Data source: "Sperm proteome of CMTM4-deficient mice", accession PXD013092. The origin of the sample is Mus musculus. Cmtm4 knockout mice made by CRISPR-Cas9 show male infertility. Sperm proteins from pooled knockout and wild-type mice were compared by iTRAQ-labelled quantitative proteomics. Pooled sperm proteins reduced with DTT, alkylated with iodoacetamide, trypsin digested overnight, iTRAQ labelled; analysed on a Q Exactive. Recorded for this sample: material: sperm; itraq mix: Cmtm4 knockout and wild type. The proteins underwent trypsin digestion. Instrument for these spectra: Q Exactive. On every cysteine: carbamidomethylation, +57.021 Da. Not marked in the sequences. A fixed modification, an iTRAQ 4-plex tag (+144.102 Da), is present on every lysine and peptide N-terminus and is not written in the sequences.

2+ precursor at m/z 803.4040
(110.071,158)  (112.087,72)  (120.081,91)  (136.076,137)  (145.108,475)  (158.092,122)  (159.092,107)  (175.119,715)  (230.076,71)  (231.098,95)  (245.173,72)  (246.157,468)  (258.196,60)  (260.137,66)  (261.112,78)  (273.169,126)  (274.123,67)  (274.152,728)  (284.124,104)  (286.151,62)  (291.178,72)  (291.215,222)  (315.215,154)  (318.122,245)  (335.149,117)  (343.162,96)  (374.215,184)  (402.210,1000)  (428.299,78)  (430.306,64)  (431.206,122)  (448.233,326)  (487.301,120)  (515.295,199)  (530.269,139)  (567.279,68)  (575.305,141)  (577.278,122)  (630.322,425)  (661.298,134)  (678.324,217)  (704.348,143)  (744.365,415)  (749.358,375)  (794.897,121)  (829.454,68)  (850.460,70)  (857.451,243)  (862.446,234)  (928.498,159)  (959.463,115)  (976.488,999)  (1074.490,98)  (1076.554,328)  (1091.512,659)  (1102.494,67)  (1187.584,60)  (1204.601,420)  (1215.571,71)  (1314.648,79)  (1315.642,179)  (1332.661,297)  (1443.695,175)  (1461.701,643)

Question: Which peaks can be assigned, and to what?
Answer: 112.087: immonium R-NH3 | 145.108: whole tag | 158.092: y1-NH3 | 175.119: y1 | 230.076: int. DN | 231.098: int. TE | 246.157: a1 | 274.123: int. LC | 274.152: b1 | 318.122: y2-NH3 | 335.149: y2 | 343.162: int. IDN | 374.215: a2 | 402.210: b2 | 431.206: y3-NH3 | 448.233: y3 | 487.301: a3 | 515.295: b3 | 577.278: y4 | 630.322: b4 | 661.298: y5-NH3 | 678.324: y5 | 744.365: b5 | 749.358: y6 | 794.897: parent-NH3 2+ | 829.454: a6 | 857.451: b6 | 862.446: y7 | 959.463: y8-NH3 | 976.488: y8 | 1074.490: y9-NH3 | 1091.512: y9 | 1187.584: y10-NH3 | 1204.601: y10 | 1314.648: y11-H2O | 1315.642: y11-NH3 | 1332.661: y11

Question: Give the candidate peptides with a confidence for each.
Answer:
1. EQIDNLATELCR (prob. 99%)

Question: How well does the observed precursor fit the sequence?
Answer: That is an error of -1.0 ppm, since the calculated m/z is 803.4048.

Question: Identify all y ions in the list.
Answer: y1, y2, y3, y4, y5, y6, y7, y8, y9, y10 and y11.